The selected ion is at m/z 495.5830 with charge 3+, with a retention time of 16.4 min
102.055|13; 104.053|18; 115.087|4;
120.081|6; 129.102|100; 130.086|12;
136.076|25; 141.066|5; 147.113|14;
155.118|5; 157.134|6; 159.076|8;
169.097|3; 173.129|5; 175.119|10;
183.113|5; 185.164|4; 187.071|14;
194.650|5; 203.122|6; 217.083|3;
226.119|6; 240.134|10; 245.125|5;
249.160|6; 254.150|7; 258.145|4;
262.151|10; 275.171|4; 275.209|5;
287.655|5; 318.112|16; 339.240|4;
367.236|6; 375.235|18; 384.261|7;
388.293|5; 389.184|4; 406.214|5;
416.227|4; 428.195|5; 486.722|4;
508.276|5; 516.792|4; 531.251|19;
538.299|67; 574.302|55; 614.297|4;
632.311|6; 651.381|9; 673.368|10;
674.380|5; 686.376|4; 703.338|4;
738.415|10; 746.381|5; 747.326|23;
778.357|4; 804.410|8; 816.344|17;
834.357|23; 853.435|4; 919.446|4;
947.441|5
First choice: RTGTDTDSIYISR
Reliability: very high
Formula: C61H101N19O24 | Theoretical neutral mass: 1483.7267 Da | Precursor mass error: +0.3 ppm | Observed mass: 1483.727 Da
Peak labels: 136.076 Imm-Y | 175.119 y1 | 245.125 y2-NH3 | 262.151 y2 | 375.235 y3 | 416.227 b4 | 531.251 b5 | 538.299 y4 | 614.297 y11^2 | 651.381 y5 | 738.415 y6 | 747.326 b7 | 816.344 b8-H2O | 834.357 b8 | 853.435 y7 | 919.446 a9 | 947.441 b9

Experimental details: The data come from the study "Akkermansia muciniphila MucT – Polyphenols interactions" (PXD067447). Taxonomy: Akkermansia muciniphila ATCC BAA-835. The sample: strain: MucT (ATCC BAA-835); material: cells; medium: basal medium; treatment: vehicle control; time: 21 h. The proteins were cleaved with trypsin. Instrument: Orbitrap Exploris 480, HCD.